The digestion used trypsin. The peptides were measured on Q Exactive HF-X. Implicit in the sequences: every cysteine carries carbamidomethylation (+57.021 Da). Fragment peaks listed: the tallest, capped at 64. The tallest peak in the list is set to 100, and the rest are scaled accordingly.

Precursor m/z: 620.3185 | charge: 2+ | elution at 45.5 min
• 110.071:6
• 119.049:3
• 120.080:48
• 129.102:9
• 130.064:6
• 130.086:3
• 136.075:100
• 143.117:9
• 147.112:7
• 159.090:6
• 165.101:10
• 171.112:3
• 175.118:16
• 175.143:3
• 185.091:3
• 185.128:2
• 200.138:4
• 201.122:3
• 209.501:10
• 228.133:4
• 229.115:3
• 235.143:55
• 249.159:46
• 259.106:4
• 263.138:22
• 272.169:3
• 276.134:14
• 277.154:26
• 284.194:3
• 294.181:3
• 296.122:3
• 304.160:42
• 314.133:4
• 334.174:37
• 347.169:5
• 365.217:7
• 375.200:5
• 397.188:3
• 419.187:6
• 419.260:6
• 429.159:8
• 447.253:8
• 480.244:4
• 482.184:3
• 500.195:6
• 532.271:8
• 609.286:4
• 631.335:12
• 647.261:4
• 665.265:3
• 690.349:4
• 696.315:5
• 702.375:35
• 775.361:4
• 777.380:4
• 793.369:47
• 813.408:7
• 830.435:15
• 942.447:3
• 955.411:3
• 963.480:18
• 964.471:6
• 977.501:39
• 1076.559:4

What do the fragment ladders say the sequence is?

From precursor m/z 620.3185 and charge 2+, the neutral mass comes to 1238.622 Da.

y series, read from the C-terminus, starting from water plus a proton (19.018):
y1 175.118: +156.100 = R
y2 304.160: +129.042 = E
y3 419.187: +115.027 = D
y4 532.271: +113.084 = L/I
y5 631.335: +99.064 = V
y6 702.375: +71.040 = A
y7 830.435: +128.060 = Q
y8 977.501: +147.066 = F
y9 1076.559: +99.058 = V
MH+ minus the last y ion: 163.07 = Y

The matched sequence, YVFQAVLDER, has a theoretical mass of 1238.630 Da. Note that the steps do not separate L from I.

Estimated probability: 0.90
Fragment assignments:
immonium F	120.080
immonium Y	136.075
internal AV-CO	143.117
internal AV	171.112
y1	175.118
internal LD-CO	201.122
internal LD	229.115
a2	235.143
b2	263.138
internal FQ	276.134
internal AVL	284.194
y2	304.160
internal FQA	347.169
internal VFQ	375.200
y3	419.187
y8-H2O^2	480.244
y4	532.271
y5	631.335
y6	702.375
y7-NH3	813.408
y7	830.435
y8	977.501
y9	1076.559
Probably mixed in: YLGLPSEDAFK, 2+, precursor 620.32. Ions: y1 147.112, b2 277.154, y2 294.181, b3 334.174, y3 365.217, y5 609.286, y6 696.315, y7 793.369, y9 963.480